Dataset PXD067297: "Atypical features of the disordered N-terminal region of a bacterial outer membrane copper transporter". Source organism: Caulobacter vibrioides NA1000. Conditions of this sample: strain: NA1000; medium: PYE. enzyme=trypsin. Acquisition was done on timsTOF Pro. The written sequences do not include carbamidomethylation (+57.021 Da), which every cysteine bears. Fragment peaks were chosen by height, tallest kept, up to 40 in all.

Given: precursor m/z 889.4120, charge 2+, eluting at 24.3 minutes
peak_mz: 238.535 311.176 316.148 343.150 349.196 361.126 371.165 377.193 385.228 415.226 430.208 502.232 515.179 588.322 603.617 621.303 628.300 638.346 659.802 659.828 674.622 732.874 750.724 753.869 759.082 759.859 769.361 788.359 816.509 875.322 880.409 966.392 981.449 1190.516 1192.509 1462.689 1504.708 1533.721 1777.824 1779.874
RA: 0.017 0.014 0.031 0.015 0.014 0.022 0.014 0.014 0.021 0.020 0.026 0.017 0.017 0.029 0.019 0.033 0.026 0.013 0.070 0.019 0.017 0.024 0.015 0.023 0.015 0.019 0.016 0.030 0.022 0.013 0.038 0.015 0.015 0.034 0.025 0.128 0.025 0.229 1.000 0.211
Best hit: AMASVKPMEPDPAHAPE
Estimated confidence: 65%
Precursor neutral mass: 1776.809 Da
Assigned peaks:
| m/z | ion |
|---|---|
| 316.15 | y3 +APE |
| 621.30 | y6 +PAH |
| 1190.52 | y11 |
| 659.80 | y12++ +K |
| 1504.71 | y14 +SV |
| 588.32 | b6 |
| 1462.69 | b14 |
| 1533.72 | b15 +A |
| 343.15 | b4-H2O |
| 880.41 | p-H2O++ |
| 1777.82 | p |
| 377.19 | int(PAHA) |